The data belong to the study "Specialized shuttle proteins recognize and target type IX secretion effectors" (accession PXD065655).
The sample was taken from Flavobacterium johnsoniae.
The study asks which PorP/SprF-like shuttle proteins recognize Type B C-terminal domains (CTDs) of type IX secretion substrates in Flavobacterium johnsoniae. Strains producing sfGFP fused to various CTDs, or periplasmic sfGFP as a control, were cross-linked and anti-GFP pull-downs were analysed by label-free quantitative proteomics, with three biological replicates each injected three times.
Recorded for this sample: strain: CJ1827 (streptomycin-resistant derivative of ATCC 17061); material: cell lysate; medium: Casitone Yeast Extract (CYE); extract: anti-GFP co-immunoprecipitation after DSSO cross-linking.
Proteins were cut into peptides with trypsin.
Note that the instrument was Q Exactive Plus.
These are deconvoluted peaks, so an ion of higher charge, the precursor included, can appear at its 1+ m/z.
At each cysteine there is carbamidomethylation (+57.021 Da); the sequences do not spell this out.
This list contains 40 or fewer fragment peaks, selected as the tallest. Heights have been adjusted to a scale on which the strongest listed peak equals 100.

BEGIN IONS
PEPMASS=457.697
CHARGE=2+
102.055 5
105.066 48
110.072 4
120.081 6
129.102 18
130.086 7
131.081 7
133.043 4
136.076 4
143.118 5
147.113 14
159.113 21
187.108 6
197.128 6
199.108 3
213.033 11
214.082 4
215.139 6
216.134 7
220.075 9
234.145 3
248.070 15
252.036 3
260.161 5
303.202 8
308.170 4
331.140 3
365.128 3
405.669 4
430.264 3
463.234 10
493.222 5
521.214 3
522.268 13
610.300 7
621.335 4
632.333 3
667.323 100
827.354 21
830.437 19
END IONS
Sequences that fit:
1) SCGFCGVK: confident, 99%
PTMs: only the fixed ones
Molecular formula: C37H59N11O12S2
Calculated mass: 913.3786 Da
Bonds covered: 6 of 7
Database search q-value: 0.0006
Protein's organism: Flavobacterium johnsoniae
Measured neutral mass: 913.379 Da
Stretches of unproven order: G6-V7
What each peak is: 147.113 y1, 303.202 y3, 463.234 y4, 610.300 y5, 667.323 y6, 827.354 y7, 248.070 b2, 129.102 y1-H2O, 130.086 y1-NH3, 405.669 y7-NH3++, 220.075 a2, 365.128 CGF internal, 120.081 imm F, 133.043 imm C(cam)